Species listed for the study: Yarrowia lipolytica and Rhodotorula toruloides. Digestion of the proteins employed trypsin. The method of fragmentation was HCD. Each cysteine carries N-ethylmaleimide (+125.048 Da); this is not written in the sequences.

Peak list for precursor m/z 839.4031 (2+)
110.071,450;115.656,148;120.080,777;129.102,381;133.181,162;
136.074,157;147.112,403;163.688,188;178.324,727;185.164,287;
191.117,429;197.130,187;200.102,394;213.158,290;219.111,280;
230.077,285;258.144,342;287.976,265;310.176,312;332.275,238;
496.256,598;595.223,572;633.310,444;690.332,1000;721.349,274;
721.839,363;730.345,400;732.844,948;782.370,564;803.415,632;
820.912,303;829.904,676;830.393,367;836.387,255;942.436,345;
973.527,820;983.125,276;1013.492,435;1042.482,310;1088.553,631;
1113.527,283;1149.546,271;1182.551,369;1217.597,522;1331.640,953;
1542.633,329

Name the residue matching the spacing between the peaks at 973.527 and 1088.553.
The spacing of 115.026 matches aspartate (D), whose residue mass is 115.027.

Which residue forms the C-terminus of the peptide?
K, that is, lysine.

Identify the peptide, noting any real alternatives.
FAQNEDGLLGHWYK
Conf.: firm, 99%

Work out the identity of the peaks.
147.11 = y1; 310.18 = y2; 496.26 = y3; 633.31 = y4; 690.33 = y5; 803.42 = y6; 973.53 = y8; 1088.55 = y9; 1217.60 = y10; 1331.64 = y11; 730.35 = y12²⁺; 219.11 = b2; 1182.55 = b11; 129.10 = y1-H2O; 721.35 = y12-H2O²⁺; 721.84 = y12-NH3²⁺; 191.12 = a2; 830.39 = parent-H2O²⁺; 200.10 = int(AQ); 110.07 = Imm-H; 120.08 = Imm-F; 136.07 = Imm-Y

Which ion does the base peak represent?
m/z 690.332 is due to y5, that is, the last 5 residues (GHWYK), charge 1+.

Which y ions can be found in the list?
y1, y2, y3, y4, y5, y6, y8, y9, y10, y11 and y12.